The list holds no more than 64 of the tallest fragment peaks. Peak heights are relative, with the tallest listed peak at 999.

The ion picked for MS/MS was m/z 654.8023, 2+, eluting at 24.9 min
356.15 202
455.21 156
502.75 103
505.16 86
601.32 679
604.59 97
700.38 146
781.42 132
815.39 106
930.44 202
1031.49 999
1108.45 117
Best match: NYTDDVPEEVK
Probability correct: 0.90
Runners-up: none close
Precursor error: +1.5 ppm; Cleavages seen: 4 of 10; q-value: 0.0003
Labelled peaks: internal PEE 356.15, internal VPEE 455.21, y(5) 601.32, y(6) 700.38, y(8) 930.44, y(9) 1031.49

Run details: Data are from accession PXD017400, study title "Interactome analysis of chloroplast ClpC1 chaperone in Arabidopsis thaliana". Sample organism: Arabidopsis thaliana. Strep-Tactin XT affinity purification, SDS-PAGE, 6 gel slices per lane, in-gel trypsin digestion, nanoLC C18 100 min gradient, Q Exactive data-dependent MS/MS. Conditions of this sample: material: rosette leaf, StrepTactin affinity eluate. The proteins underwent trypsin digestion. The data come from Q Exactive.